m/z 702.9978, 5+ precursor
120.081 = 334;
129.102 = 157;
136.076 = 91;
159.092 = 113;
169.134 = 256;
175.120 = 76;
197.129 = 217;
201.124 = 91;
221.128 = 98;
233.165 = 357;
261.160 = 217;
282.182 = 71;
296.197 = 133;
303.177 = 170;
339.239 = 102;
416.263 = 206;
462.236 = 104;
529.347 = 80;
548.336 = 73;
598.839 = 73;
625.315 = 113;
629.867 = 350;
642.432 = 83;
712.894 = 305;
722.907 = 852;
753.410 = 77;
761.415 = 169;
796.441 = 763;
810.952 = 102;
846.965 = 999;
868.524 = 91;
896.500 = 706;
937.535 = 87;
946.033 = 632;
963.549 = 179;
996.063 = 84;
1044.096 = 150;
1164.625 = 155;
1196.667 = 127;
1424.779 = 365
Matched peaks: y1 +R at 175.120, y3 +GA at 303.177, y4 +L at 416.263, y5 +L at 529.347, y6 +L at 642.432, y8 +PE at 868.524, y10(2+) +RA at 548.336, y11(2+) +Y at 629.867, y12(2+) +W at 722.907, y13(2+) +F at 796.441, y14(2+) +T at 846.965, y15(2+) +V at 896.500, y16(2+) +V at 946.033, y18(2+) +PV at 1044.096, b2 +LF at 261.160, b4 +NS at 462.236, b11 at 1196.667, b11(2+) at 598.839, b13 +LD at 1424.779, b13(2+) at 712.894, b14(2+) +P at 761.415, b15(2+) +V at 810.952, a2 at 233.165, internal PV-28 at 169.134, internal PV at 197.129, internal VT at 201.124, internal PLA at 282.182, internal PVV at 296.197, internal PLK at 339.239, internal PLADLD at 625.315, immonium F at 120.081, immonium Y at 136.076, immonium W at 159.092
Hits:
  LFNSPLKPLADLDPVVVTFWYRAPELLLGAR 99%
Mods: none
Molecular formula: C168H260N40O42
Monoisotopic mass: 3509.9439 Da
Precursor error: +2.5 ppm
Cleavages seen: 18 of 30
Residues the ladder does not order: L1-F2, N3-S4, P5-D11, L12-D13, R22-A23, P24-E25, G29-A30

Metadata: The specimen is from Homo sapiens. Protease: trypsin. Fragmentation technique: HCD.